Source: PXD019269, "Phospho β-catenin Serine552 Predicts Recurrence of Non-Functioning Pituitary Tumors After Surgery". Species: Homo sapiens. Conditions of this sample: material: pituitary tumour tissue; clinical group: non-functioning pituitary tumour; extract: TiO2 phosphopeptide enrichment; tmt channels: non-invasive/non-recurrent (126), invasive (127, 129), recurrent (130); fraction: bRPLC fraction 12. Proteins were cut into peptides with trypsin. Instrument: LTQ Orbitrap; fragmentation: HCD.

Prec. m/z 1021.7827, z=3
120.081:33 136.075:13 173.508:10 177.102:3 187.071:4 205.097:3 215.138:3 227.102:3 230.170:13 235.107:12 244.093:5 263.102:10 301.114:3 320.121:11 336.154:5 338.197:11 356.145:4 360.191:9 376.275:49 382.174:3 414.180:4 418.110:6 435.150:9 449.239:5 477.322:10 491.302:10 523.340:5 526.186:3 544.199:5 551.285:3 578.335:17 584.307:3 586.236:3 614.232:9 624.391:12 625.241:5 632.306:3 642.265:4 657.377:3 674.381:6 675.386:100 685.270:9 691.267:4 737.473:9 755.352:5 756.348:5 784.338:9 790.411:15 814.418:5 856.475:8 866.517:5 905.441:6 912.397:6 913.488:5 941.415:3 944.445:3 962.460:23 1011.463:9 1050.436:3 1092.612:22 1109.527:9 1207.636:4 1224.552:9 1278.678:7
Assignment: LTYAYFAGGDAGDAFDGFDFGDDPSDK[TMT6plex]
Certainty: fairly high, 90%
Next best: none
Modifications: a TMT 6/10/11-plex tag on K27
Formula: C136[13C]4H188N29[15N]O48
Theoretical neutral mass: 3062.3297 Da
Precursor mass error: -1.1 ppm
Explained intensity: 65%
Bonds covered: 12 of 26
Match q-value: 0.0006
Protein's organism: Homo sapiens
Peaks accounted for:
376.28  y1
491.30  y2
578.34  y3
675.39  y4
338.20  y4 2+
790.41  y5
905.44  y6
962.46  y7
1109.53  y8
1224.55  y9
215.14  b2
449.24  b4
944.45  b9
657.38  y4-H2O
360.19  b3-H2O
177.10  internal-GF-CO
187.07  internal-DA
205.10  internal-GF
235.11  internal-YA
244.09  internal-GDA
263.10  internal-FD
301.11  internal-AGGD
320.12  internal-FDG
336.15  internal-TYA
382.17  internal-AYF
435.15  internal-DGFD
120.08  imm(F)
136.08  imm(Y)
230.17  intact tag